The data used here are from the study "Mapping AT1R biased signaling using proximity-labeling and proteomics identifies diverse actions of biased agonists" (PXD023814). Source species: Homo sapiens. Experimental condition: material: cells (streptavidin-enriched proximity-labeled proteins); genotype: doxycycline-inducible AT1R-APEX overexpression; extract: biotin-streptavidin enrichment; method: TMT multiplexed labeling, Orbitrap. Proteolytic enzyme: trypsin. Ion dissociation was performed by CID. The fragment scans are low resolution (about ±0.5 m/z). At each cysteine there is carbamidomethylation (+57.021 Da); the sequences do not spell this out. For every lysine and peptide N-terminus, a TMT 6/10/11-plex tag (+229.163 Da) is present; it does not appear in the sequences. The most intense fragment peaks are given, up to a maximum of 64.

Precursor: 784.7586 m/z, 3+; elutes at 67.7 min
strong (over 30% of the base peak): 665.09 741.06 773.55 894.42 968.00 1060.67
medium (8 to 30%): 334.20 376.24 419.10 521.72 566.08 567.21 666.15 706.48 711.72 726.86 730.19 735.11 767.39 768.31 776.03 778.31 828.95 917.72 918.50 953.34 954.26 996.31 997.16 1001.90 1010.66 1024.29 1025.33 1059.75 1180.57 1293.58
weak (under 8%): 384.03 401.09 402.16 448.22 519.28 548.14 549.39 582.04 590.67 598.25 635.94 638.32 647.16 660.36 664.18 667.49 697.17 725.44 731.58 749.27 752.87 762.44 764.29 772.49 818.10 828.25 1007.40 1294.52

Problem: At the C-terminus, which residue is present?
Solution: Asparagine (N)

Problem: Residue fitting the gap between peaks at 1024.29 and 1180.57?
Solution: The gap amounts to 156.28; the matching residue is arginine (R) at residue mass 156.10.

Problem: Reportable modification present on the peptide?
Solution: The answer is no.

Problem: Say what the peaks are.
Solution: 419.10 is y4, 566.08 is y5 +F, 697.17 is y6 +M, 1024.29 is y9 +PET, 1180.57 is y10 +R, 590.67 is y10++, 1293.58 is y11 +L, 1059.75 is b8, 665.09 is b10++ +LR, 778.31 is b12++ +PE, 828.95 is b13++ +T, 894.42 is b14++ +M, 968.00 is b15++ +F, 401.09 is y4-H2O, 1007.40 is y9-NH3, 638.32 is y11-H2O++, 996.31 is b16++ or y18-H2O++, 1294.52 is y11 13C

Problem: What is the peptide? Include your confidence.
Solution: NIFLVAATLRPETMFGQTN 99%

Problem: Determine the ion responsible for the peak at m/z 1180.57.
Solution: m/z: 1180.57 | Ion: y10 | Description: the last 10 residues (RPETMFGQTN), charge 1+